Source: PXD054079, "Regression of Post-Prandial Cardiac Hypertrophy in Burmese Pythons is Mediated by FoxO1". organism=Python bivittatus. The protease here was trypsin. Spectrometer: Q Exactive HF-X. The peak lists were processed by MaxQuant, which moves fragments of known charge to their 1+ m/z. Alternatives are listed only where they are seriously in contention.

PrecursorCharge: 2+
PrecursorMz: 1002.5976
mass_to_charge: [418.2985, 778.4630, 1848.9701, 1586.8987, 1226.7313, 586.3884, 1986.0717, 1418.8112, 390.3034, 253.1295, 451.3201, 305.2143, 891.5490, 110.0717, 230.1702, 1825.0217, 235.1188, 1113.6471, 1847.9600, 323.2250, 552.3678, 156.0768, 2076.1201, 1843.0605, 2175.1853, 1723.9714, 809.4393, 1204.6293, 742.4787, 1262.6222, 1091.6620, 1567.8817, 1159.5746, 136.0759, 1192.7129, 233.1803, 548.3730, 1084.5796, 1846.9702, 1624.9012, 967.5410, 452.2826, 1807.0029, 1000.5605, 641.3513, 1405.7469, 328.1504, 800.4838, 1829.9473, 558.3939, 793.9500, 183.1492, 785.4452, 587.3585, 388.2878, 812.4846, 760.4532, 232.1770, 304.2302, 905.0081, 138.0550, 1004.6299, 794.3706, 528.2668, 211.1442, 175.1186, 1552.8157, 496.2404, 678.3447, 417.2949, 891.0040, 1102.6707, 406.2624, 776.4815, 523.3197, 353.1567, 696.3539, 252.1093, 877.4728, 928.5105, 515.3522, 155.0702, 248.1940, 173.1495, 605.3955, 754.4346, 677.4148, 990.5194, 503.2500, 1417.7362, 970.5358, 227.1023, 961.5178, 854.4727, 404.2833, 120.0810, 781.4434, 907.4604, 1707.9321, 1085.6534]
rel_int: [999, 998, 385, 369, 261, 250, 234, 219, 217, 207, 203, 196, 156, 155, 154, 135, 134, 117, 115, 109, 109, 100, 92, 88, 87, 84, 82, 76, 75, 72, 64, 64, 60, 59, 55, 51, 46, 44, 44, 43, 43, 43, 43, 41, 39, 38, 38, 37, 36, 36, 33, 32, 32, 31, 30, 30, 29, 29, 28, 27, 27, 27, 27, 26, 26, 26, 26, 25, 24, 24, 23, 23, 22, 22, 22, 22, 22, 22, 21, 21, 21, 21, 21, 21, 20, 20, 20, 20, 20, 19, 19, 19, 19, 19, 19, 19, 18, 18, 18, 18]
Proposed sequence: [TMTpro]-LPAPETSLLPETK[TMTpro], high
Molecular formula: C79[13C]14H156N16[15N]4O27
Intensity explained: 55%
Cleavages seen: 10 of 12
Source protein: Zinc finger protein castor homolog 1 isoform X1 (CASZ1, A0A9F5I9I1)
Location: 328-340
Neutral mass: 2003.181 Da
Fragment ions:
ion	m/z
internal LP-CO	183.15
internal LP	211.14
internal PE	227.10
cleaved tag	305.21
internal PET	328.15
a1+	390.30
b1+	418.30
y1+	451.32
internal PAPET	496.24
b2+	515.35
internal PETSL	528.27
y2+	552.37
a3+	558.39
b3+	586.39
internal PETSLL	641.35
y4-H2O+	760.45
y4+	778.46
y12-NH3++	785.45
y12++	793.95
b5+	812.48
y5+	891.55
b7+	1000.56
y6+	1004.63
a8+	1085.65
y7+	1091.66
b8+	1113.65
y8+	1192.71
b9+	1226.73
y10+	1418.81
y12+	1586.90